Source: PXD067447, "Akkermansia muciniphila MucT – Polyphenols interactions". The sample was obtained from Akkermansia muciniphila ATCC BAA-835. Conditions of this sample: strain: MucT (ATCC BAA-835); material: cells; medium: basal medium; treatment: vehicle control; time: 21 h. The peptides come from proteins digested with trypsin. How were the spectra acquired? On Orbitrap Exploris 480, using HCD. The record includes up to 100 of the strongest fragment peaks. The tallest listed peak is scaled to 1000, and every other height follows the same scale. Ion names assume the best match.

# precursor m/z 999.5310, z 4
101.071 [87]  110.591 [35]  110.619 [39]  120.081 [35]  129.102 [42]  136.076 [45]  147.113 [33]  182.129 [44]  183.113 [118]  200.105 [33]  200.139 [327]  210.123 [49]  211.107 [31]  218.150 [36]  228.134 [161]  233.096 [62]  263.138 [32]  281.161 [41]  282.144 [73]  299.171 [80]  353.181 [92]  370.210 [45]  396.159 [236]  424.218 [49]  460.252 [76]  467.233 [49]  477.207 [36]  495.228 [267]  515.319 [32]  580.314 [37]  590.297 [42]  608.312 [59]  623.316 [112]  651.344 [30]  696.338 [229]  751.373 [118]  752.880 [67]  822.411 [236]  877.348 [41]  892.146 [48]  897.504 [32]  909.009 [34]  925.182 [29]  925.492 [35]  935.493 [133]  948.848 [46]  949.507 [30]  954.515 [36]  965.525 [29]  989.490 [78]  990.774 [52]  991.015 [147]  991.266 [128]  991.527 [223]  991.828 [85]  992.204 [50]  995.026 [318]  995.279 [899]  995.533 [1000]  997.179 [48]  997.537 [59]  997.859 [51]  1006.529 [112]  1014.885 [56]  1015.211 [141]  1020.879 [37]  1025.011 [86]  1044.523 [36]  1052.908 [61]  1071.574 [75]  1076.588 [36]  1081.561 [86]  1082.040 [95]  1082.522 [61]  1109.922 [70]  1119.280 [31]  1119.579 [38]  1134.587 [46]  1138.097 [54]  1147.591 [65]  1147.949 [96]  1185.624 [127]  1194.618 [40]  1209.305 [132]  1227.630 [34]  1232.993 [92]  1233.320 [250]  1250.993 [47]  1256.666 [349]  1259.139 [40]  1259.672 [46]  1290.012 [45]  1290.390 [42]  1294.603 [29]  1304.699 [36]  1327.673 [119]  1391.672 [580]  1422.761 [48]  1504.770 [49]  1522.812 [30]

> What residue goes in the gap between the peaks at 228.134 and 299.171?
The peaks are 71.037 apart, matching alanine (A) with residue mass 71.037.

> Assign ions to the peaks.
101.071 -> a1, 129.102 -> y1-H2O, 136.076 -> imm Y, 147.113 -> y1, 200.105 -> internal AQ, 200.139 -> a2, 210.123 -> b2-H2O, 211.107 -> b2-NH3, 218.150 -> y2, 228.134 -> b2, 281.161 -> b3-H2O, 282.144 -> b3-NH3, 299.171 -> b3, 353.181 -> b4-NH3, 370.210 -> b4, 424.218 -> b5-NH3, 460.252 -> y4, 477.207 -> internal AQYN, 623.316 -> y5, 651.344 -> b7-NH3, 751.373 -> y6, 822.411 -> y7, 909.009 -> b17-NH3(2+), 935.493 -> y8, 954.515 -> b27(3+), 989.490 -> y18(2+), 995.026 -> precursor-H2O(4+), 995.279 -> precursor-NH3(4+), 995.533 -> precursor-NH3(4+) 13C, 1006.529 -> y9, 1014.885 -> y27(3+), 1020.879 -> b29(3+), 1025.011 -> y19(2+), 1071.574 -> y29(3+), 1081.561 -> y20(2+), 1109.922 -> y30(3+), 1134.587 -> y10, 1138.097 -> y21(2+), 1185.624 -> y32(3+), 1194.618 -> y22(2+), 1209.305 -> y33(3+), 1232.993 -> y34(3+), 1233.320 -> y34(3+) 13C, 1256.666 -> y35(3+), 1259.139 -> y23(2+), 1304.699 -> y12, 1422.761 -> b27-NH3(2+)

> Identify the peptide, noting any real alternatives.
QVAAANLDVARKQLELLLAGSREEDVAQALAQYNQAK 90%
Further peaks fit a co-eluting peptide: TMYVIPFCM(+15.99)GPLDSPLAK (2+), giving 233.096 -> b2, 396.159 -> b3, 495.228 -> b4, 515.319 -> y5, 608.312 -> b5, 897.504 -> y9, 1391.672 -> y13